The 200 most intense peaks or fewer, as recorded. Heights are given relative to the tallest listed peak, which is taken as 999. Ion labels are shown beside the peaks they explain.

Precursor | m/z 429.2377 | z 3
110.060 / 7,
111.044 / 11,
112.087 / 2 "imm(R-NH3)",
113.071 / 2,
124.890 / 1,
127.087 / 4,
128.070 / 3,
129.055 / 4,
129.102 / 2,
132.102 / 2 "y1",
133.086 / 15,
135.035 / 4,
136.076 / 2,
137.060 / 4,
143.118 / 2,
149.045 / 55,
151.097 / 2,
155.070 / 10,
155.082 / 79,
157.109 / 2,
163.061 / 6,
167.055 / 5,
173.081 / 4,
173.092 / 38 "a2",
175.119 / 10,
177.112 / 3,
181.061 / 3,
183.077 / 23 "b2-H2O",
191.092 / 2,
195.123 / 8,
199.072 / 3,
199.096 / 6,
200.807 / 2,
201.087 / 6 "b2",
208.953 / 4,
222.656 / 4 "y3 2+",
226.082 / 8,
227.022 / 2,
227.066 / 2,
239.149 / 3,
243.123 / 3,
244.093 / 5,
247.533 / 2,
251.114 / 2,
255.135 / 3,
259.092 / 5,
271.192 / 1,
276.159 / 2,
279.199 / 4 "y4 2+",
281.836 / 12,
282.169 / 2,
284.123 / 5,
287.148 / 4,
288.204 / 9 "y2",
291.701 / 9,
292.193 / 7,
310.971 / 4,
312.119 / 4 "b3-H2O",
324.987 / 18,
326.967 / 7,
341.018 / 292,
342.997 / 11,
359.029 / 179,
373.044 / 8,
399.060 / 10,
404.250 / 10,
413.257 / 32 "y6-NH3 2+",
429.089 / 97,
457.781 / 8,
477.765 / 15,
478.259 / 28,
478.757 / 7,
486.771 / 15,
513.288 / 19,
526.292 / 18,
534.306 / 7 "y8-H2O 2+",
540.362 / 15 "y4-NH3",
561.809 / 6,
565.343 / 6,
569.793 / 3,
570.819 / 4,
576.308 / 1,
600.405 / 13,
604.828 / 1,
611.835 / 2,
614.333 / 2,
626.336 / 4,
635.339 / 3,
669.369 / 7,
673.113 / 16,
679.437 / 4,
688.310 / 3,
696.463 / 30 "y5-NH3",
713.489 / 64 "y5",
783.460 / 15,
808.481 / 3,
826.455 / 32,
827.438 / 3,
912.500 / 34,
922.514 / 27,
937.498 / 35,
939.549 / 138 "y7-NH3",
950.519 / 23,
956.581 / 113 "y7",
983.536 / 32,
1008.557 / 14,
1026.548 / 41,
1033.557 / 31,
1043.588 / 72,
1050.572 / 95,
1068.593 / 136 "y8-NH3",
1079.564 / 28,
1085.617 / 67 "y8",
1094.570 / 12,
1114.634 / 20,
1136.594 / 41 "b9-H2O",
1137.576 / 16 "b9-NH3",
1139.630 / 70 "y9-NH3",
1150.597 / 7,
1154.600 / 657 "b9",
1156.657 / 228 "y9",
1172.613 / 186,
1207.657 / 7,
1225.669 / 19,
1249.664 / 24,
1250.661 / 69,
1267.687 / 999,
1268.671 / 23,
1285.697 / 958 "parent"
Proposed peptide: EAENERLRRL
Confidence: confident
Formula: C52H92N20O18 | Calculated mass: 1284.6898 Da | Share of listed intensity explained: 47% | From protein: Plectin (PLEC, Q15149) | Taxon: Homo sapiens | Neutral mass: 1284.691 Da | Residues the ladder does not order: N4-E5

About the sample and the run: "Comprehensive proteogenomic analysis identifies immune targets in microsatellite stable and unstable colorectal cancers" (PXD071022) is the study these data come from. Taxon: Homo sapiens. Recorded for this sample: material: primary tumor tissue (rectum); clinical group: rectum adenocarcinoma; extract: HLA class I peptides (W6/32 immunoprecipitation). Was there a digestion step? No, the peptides were measured without protease treatment. The experiment used Orbitrap Ascend as its mass spectrometer.